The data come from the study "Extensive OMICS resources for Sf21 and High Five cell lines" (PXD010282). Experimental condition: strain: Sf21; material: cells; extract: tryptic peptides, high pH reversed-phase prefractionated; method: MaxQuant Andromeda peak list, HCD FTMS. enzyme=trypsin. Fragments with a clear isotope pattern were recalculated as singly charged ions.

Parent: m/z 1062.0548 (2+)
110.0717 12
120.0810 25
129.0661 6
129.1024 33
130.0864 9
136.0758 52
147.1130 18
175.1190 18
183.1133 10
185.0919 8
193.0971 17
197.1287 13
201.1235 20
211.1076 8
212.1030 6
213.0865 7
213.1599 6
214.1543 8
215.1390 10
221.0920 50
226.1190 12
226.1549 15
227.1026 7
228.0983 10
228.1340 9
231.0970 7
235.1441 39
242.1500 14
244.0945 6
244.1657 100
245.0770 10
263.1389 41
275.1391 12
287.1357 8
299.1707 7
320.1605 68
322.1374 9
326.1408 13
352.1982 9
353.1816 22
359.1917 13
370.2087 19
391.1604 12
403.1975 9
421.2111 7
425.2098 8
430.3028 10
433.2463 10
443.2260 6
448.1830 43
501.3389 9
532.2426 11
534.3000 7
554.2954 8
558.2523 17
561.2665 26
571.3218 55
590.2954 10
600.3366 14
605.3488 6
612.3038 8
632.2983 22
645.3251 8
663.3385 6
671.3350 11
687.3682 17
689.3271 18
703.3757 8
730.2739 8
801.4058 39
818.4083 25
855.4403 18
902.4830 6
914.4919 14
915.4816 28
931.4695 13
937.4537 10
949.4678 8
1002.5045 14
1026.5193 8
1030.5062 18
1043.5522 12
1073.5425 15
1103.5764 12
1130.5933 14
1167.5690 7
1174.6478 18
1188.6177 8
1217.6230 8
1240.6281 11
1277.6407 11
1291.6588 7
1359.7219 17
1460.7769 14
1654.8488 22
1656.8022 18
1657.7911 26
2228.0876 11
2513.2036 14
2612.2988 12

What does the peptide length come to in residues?
Peptide length = 20 residues.

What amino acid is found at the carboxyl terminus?
Lysine [K].

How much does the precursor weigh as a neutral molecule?
The expression (m/z − 1.00728) × 2 evaluates to 2122.095 Da.

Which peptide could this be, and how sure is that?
{"GYVLTETGQIFINSGAIDPK": "99%"}

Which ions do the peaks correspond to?
120.0810 imm. F; 129.1024 y1-H2O; 130.0864 y1-NH3; 136.0758 imm. Y; 147.1130 y1; 193.0971 a2; 221.0920 b2; 226.1549 y2-H2O; 242.1500 int GAI; 244.1657 y2; 287.1357 int TGQ; 299.1707 int GQI; 320.1605 b3; 359.1917 y3; 433.2463 b4; 534.3000 b5; 600.3366 y6; 645.3251 b6-H2O; 663.3385 b6; 687.3682 y7; 801.4058 y8; 902.4830 y17²⁺; 914.4919 y9; 931.4695 b9-H2O; 949.4678 b9; 1043.5522 y10-H2O; 1174.6478 y11; 1359.7219 y13; 1460.7769 y14

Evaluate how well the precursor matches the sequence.
Taking 1062.0546 as the calculated m/z, the error equals +0.2 ppm.

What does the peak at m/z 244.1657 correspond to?
It is y2 at m/z 244.1657: the last 2 residues (PK), charge 1+.